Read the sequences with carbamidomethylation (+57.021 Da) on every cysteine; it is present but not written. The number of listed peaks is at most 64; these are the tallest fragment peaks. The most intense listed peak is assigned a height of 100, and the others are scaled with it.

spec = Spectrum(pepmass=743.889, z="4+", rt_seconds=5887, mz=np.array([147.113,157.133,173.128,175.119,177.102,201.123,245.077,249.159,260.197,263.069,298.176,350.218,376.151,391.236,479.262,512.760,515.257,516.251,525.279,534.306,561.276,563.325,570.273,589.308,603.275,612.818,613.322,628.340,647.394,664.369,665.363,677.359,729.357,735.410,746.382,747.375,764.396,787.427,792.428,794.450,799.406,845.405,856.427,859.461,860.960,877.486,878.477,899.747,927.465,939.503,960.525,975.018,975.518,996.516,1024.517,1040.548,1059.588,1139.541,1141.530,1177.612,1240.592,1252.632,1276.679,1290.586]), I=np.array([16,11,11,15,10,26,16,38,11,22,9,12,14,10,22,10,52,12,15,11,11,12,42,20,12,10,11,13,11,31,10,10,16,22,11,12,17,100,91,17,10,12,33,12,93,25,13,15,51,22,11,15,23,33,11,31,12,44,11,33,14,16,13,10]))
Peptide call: VIHEPTSLM[Oxidation]DIFPTVVHLAGGQVPQDR - high
Modified residues: oxidation on M9 | Chemical formula: C132H210N36O40S | Monoisotopic mass: 2971.5226 Da | Matched intensity: 61% | Measured neutral mass: 2971.527 Da | Residues the ladder does not order: V1-H3, P5-T6, P13-V15, G21-V23, P24-D26
Annotation:
mz,ion
173.13,int(SL-CO)
175.12,y1
201.12,int(SL)
263.07,int(M[Oxidation]D)
298.18,int(PTV)
350.22,b3
376.15,int(LM[Oxidation]D)
479.26,b4
512.76,b9²⁺
515.26,y4
534.31,int(PTVVH)
570.27,b10²⁺
589.31,y11²⁺
677.36,b6
746.38,b7-H2O
764.40,b7
787.43,y15²⁺
799.41,y7
856.43,y8
859.46,b8-H2O
860.96,y16²⁺
877.49,b8
927.47,y9
975.02,y18²⁺
975.52,y18²⁺ isotope
996.52,a9
1024.52,b9
1040.55,y10
1139.54,b10
1177.61,y11
1252.63,b11
1276.68,y12

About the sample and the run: The sample under study is from Bos taurus. The digesting enzyme was trypsin. Instrument: Q Exactive, HCD.